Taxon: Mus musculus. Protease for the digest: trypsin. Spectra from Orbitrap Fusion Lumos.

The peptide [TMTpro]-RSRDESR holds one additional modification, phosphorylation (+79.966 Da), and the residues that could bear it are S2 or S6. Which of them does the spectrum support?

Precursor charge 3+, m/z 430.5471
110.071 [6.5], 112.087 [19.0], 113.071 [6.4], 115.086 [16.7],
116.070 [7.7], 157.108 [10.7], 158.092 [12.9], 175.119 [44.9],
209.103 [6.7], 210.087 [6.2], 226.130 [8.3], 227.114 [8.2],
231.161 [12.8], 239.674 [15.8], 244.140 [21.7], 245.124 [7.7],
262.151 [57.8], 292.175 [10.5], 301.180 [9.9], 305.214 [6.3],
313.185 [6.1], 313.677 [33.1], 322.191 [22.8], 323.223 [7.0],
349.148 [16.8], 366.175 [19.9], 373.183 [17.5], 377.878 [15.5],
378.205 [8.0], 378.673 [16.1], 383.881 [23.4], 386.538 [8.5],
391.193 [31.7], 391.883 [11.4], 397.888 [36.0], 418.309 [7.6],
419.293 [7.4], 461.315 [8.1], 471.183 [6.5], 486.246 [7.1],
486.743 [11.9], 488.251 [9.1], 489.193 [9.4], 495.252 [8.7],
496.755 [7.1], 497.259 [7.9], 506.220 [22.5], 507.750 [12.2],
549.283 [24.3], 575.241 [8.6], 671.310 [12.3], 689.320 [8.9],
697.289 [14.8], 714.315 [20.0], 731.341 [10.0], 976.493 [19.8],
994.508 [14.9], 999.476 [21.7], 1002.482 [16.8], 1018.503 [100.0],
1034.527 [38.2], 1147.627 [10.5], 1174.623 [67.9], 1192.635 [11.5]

A modification at S2 accounts for y2 at 262.151, y3 at 391.193 and y4 at 506.220, whereas one at S6 does not. It sits on S2: [TMTpro]-RS[Phospho]RDESR.

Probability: 0.99
Peaks accounted for:
  112.087 immonium R-NH3
  157.108 y1-H2O
  158.092 y1-NH3
  175.119 y1
  231.161 b1(2+)
  244.140 y2-H2O
  245.124 y2-NH3
  262.151 y2
  305.214 cleaved tag
  366.175 y6-H3PO4(2+)
  373.183 y3-H2O
  391.193 y3
  397.888 p-H3PO4(3+)
  461.315 b1
  489.193 y4-NH3
  506.220 y4
  731.341 y6-H3PO4